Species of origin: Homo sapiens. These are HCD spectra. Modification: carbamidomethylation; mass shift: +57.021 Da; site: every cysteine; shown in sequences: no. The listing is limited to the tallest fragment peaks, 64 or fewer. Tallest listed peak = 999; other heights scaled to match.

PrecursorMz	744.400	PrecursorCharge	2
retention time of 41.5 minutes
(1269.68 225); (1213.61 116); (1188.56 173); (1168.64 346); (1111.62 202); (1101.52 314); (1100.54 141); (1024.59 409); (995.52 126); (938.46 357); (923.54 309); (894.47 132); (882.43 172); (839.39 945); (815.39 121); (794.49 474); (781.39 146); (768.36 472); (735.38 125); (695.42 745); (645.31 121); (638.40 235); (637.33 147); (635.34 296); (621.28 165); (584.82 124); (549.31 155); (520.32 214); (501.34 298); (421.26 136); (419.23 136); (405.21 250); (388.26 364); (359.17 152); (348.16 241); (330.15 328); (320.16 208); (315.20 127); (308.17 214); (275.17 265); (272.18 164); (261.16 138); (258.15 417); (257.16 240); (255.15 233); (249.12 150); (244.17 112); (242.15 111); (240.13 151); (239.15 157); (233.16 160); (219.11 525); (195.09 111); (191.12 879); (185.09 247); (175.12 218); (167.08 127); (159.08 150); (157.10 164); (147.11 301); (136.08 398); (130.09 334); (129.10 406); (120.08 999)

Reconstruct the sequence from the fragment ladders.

The 2+ precursor ion, m/z 744.400, has neutral mass 1486.785 Da.

Reading the y ions from the C-terminus, with water plus a proton (19.018) as the start:
y1 147.11: +128.09 = K
y2 275.17: +128.06 = Q
y3 388.26: +113.09 = L/I
y4 501.34: +113.08 = L/I
y5 638.40: +137.06 = H
y6 695.42: +57.02 = G
y7 794.49: +99.07 = V
y8 923.54: +129.05 = E
y9 1024.59: +101.05 = T
y10 1111.62: +87.03 = S
y11 1168.64: +57.02 = G
y12 1269.68: +101.04 = T
Gap between the last y ion and the whole peptide (MH+): 218.11 = maybe A + F; order not shown

Take a proton (1.007) as the start and read the b series from the N-terminus:
b2 219.11: +218.10 = maybe A + F; order not shown
b3 320.16: +101.05 = T
b? 1100.54: +780.38 = a gap, left open
b? 1213.61: +113.07 = L/I
How far from the last b ion to MH+ minus water? 256.17 = maybe K + K, or K + Q; order not shown

Sequence with mass gaps: [218.10]TGSTEVGHLLQK. Leu and Ile weigh the same, so both are written L.

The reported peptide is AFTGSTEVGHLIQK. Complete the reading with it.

- AF: calculated 218.106, observed 218.10
The whole peptide comes to 1486.778 Da, against 1486.785 measured.

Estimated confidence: 99%
Fragment annotation: immonium F 120.08 | y1-H2O 129.10 | y1-NH3 130.09 | y1 147.11 | VG internal 157.10 | TG internal 159.08 | a2 191.12 | GH internal 195.09 | b2 219.11 | IQ internal 242.15 | FT internal 249.12 | y2-H2O 257.16 | y2-NH3 258.15 | y2 275.17 | GHL internal 308.17 | b3 320.16 | b4-H2O 359.17 | y3 388.26 | GHLI internal 421.26 | y4 501.34 | y11^2 584.82 | y12^2 635.34 | y5 638.40 | y6 695.42 | y7 794.49 | y8 923.54 | y9 1024.59 | b11 1100.54 | y10 1111.62 | y11 1168.64 | b12 1213.61 | y12 1269.68